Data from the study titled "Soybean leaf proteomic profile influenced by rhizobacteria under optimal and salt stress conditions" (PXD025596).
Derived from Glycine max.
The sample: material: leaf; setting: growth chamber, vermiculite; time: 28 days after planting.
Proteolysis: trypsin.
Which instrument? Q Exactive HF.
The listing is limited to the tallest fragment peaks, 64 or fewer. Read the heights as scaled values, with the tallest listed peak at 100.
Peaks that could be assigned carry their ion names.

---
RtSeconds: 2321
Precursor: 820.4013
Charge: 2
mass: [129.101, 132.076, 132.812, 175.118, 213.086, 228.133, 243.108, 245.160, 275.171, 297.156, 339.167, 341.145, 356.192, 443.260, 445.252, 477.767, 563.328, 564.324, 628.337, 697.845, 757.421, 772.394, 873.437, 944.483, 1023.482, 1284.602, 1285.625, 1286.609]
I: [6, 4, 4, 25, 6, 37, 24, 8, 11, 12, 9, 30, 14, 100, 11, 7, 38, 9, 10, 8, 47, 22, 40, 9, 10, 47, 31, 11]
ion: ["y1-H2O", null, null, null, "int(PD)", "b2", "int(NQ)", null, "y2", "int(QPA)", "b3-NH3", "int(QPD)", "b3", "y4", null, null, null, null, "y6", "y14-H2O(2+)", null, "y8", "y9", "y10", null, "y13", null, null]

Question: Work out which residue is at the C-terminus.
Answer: K (lysine).

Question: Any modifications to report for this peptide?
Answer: None.

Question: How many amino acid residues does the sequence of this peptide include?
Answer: 16 residues.

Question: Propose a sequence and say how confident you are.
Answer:
1. INQPDQATSGGQPAQK (confidence 99%)

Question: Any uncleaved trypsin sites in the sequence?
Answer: No missed sites.

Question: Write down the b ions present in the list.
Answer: b2 and b3.

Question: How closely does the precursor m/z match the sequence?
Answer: Since the calculated m/z is 820.4054, the error works out to -4.9 ppm.